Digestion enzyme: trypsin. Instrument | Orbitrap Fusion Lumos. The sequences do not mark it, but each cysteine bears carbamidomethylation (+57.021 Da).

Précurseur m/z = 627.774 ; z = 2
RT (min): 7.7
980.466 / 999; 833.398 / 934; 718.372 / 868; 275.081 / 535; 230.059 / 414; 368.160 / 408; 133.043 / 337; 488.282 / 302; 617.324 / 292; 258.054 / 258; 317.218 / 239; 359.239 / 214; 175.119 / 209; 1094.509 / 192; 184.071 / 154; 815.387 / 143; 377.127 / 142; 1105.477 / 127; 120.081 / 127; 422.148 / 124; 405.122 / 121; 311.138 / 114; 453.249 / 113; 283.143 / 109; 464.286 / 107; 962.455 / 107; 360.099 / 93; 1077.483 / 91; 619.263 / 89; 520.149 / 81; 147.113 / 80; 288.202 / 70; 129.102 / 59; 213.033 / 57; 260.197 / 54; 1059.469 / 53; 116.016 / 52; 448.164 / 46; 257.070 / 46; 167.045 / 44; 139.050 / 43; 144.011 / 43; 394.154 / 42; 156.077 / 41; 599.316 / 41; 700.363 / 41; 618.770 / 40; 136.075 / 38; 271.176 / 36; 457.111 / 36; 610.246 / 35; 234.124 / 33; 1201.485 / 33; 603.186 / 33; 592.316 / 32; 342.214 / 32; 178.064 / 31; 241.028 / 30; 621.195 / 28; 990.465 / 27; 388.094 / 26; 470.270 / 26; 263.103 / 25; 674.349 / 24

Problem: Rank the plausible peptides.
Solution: CNFDTEEALR
Confidence: 0.99

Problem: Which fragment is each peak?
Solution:
120.08 → immonium F
133.04 → a1
175.12 → y1
257.07 → b2-H2O
258.05 → b2-NH3
263.10 → int FD
271.18 → y2-NH3
275.08 → b2
288.20 → y2
342.21 → y3-NH3
359.24 → y3
394.15 → a3
405.12 → b3-NH3
422.15 → b3
470.27 → y4-H2O
488.28 → y4
520.15 → b4-NH3
599.32 → y5-H2O
617.32 → y5
618.77 → precursor-H2O^2
619.26 → precursor-NH3^2
621.20 → b5-NH3
700.36 → y6-H2O
718.37 → y6
815.39 → y7-H2O
833.40 → y7
962.46 → y8-H2O
980.47 → y8
1077.48 → y9-NH3
1094.51 → y9

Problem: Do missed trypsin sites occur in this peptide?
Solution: The peptide contains none.

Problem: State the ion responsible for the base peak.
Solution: The peak at m/z 980.466 is the ion y8, which here means the last 8 residues (FDTEEALR), charge 1+.

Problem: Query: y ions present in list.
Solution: y1, y2, y3, y4, y5, y6, y7, y8 and y9.